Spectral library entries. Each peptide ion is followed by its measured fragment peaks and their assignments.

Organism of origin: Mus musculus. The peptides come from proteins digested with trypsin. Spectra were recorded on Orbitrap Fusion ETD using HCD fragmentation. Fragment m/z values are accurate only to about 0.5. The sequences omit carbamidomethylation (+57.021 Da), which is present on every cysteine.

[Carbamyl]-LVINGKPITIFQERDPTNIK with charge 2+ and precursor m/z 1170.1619
129.2 27 a1 or y1-H2O
157.0 19 b1
186.0 10
213.1 7
228.1 8 a2
256.1 59 b2
257.2 7
265.2 7
282.2 10
283.1 24
285.2 7
300.2 15
313.1 7
327.2 7
369.3 20 b3
395.4 9
396.3 25
397.2 7
426.3 9
495.4 14
496.5 9
512.3 7 a5
540.3 13 b5
541.3 11
572.4 56 y5
573.4 22 y5 13C
799.6 7
836.8 16 y14²⁺
843.5 9 y7
901.0 13
929.3 20 y16²⁺
986.8 11
1020.6 11
1025.7 7
1040.9 14
1043.1 20
1076.1 16
1083.7 13
1084.9 7
1092.4 21 y19²⁺ or b10
1093.2 9
1097.4 12 b19²⁺
1098.2 12
1100.6 14 y9
1101.7 9 y9 13C
1106.4 10
1140.0 10
1140.8 21
1149.0 86
1149.7 44
1153.6 12
1162.0 100 precursor-NH3²⁺
1162.6 36
1163.3 11
1247.7 12 y10
1248.8 7 y10 13C
1461.8 8 y12
1462.8 11
1654.9 7 y14-NH3
1672.0 55 y14
1672.9 84
1674.0 25
1768.1 9 b15
1769.0 15
Confidence: 0.85

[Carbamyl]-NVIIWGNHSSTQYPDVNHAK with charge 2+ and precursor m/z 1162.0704
158.1 16 b1
228.2 15
244.2 23
257.0 83 b2
272.2 28
327.3 18
342.2 22 a3
355.3 27 y3
358.1 48
370.2 75 b3
471.3 45
477.3 28
483.4 39 b4
527.3 14
539.4 18
568.4 36 y5
578.3 59
579.3 17
669.4 21 b5
685.4 15
691.5 42
692.3 21
733.6 14 y13-H2O²⁺
745.4 14
770.5 26
780.5 55 y7
781.4 16 y7 13C
782.3 16
804.7 22
811.5 16
827.8 16 y15²⁺
869.5 17
871.8 15
886.5 15
892.6 15
912.4 24
918.6 21
919.7 15
921.2 39 y16²⁺
943.6 17 y8
977.8 100 y17²⁺
978.7 27
996.9 17
1015.6 15
1034.3 25 y18²⁺
1053.6 22 b18²⁺ or y9-H2O
1089.3 20 b19²⁺
1126.7 15
1132.0 29
1137.2 16
1140.8 69
1143.7 31
1144.7 68
1145.6 46
1153.5 64 precursor-H2O²⁺
1154.1 29
1259.7 17 y11
1291.8 17
1346.8 51 y12
1347.8 27 y12 13C
1483.8 14 y13
1543.8 19 b13
1654.9 20 y15
1655.9 14 y15 13C
Confidence: 0.90